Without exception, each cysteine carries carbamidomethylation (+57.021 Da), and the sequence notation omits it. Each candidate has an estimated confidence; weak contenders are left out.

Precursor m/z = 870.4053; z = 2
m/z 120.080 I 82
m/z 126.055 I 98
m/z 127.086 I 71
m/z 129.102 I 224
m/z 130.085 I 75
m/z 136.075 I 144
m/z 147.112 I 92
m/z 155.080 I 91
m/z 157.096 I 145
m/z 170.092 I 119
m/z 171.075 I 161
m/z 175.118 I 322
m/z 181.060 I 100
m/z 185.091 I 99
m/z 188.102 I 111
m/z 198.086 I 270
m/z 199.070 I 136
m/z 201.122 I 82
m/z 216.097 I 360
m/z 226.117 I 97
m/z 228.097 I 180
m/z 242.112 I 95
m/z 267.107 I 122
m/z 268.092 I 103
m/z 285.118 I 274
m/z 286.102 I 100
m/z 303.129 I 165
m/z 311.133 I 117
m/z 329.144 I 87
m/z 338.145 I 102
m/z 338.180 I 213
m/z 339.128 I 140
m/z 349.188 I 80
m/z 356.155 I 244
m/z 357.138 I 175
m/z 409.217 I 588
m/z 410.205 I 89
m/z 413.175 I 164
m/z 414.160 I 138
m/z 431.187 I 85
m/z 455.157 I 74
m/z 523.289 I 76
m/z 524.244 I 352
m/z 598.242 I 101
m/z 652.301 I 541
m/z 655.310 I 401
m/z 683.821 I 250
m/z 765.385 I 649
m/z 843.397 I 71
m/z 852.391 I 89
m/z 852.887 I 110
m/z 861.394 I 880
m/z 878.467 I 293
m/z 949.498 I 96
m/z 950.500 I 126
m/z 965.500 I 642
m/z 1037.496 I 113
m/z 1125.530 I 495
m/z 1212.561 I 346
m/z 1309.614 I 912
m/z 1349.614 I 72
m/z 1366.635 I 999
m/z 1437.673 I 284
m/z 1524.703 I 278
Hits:
  QSSAGPSCSLLQDAYR: 99%
Mods: only the fixed ones; Formula: C71H114N22O27S; Theoretical neutral mass: 1738.7944 Da; Precursor error: +0.9 ppm; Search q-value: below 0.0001; From protein: Beta-hexosaminidase (HEXB, A0A671W3X0); Location: 77-92; Observed mass: 1738.796 Da; Residues whose order the peaks leave open: Q1-S2
Identified fragments:
int GP-CO: 127.086
imm Y: 136.075
int GP: 155.080
int PS-CO: 157.096
y1: 175.118
int PS: 185.091
a2: 188.102
b2-H2O: 198.086
b2-NH3: 199.070
int SL: 201.122
b2: 216.097
int AGP: 226.117
int GPS: 242.112
b3-H2O: 285.118
b3-NH3: 286.102
b3: 303.129
y2: 338.180
b4-H2O: 356.155
b4-NH3: 357.138
y3: 409.217
b5-H2O: 413.175
b5-NH3: 414.160
b5: 431.187
y4: 524.244
b7-NH3: 598.242
y5: 652.301
y11++: 655.310
y12++: 683.821
y6: 765.385
p-H2O++: 861.394
y7: 878.467
y8: 965.500
y9: 1125.530
y10: 1212.561
y11: 1309.614
y12-NH3: 1349.614
y12: 1366.635
y13: 1437.673
y14: 1524.703

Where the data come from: Sample origin: Sparus aurata. Experimental condition: material: skin mucus; treatment: hypoxia. The proteins underwent trypsin digestion. Measurements were performed with Q Exactive as the instrument.